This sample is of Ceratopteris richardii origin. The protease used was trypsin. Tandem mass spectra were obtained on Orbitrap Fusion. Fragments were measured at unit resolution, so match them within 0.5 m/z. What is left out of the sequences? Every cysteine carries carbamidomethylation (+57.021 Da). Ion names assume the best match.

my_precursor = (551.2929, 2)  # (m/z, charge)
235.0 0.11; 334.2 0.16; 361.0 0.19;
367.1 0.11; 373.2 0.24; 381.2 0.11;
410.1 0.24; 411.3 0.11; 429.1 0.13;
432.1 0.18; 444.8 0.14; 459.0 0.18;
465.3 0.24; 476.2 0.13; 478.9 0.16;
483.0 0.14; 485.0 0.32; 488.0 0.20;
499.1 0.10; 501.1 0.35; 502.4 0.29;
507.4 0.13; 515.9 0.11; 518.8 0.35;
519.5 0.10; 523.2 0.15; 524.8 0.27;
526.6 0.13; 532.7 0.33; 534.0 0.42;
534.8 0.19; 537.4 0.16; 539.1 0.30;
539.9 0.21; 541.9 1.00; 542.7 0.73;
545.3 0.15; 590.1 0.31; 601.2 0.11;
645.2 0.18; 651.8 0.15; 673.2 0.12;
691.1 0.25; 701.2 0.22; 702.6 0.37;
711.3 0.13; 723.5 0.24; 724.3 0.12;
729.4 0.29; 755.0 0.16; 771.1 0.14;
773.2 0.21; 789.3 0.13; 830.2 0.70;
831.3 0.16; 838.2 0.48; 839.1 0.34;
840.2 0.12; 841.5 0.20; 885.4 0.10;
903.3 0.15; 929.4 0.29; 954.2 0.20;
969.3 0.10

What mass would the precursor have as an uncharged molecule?
It is 1100.571 Da, since (m/z − 1.00728) × 2 gives that value.

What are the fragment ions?
373.2 [y3], 501.1 [y4], 701.2 [y6], 830.2 [y7], 929.4 [y8], 465.3 [y8²⁺], 601.2 [b6], 729.4 [b7], 711.3 [b7-H2O], 541.9 [precursor-H2O²⁺], 831.3 [y7 isotope]

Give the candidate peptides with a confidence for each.
  TAVETVQPEK (almost certain, 99%)